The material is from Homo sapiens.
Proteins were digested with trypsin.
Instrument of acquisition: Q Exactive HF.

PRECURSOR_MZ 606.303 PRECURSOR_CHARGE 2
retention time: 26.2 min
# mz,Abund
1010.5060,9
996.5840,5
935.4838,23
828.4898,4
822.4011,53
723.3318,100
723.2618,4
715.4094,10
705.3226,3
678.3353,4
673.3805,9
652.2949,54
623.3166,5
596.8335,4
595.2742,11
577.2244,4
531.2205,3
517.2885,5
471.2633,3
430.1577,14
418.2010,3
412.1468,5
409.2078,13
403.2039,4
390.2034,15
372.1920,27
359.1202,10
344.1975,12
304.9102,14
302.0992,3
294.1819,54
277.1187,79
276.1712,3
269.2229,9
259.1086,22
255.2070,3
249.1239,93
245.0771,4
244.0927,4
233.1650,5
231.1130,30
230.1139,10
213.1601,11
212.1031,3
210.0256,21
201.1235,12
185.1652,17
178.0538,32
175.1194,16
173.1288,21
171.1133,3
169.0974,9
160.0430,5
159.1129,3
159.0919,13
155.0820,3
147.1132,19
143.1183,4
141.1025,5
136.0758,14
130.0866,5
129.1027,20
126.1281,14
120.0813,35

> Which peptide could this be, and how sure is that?
EFLVAGGEDFK
Confidence: 0.99
Next best: nothing close

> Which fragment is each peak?
723.3318 [y7], 249.1239 [a2], 277.1187 [b2], 294.1819 [y2], 652.2949 [y6], 822.4011 [y8], 120.0813 [F immonium], 372.1920 [b3-H2O], 935.4838 [y9], 259.1086 [b2-H2O], 129.1027 [y1-H2O], 147.1132 [y1], 185.1652 [int. LV-CO], 390.2034 [b3], 409.2078 [y3], 595.2742 [y5], 213.1601 [int. LV], 359.1202 [int. GGED], 130.0866 [y1-NH3], 143.1183 [int. VA-CO], 245.0771 [int. ED], 244.0927 [int. GGE], 276.1712 [y2-H2O], 705.3226 [y7-H2O], 302.0992 [int. GED], 171.1133 [int. VA], 471.2633 [b4-H2O]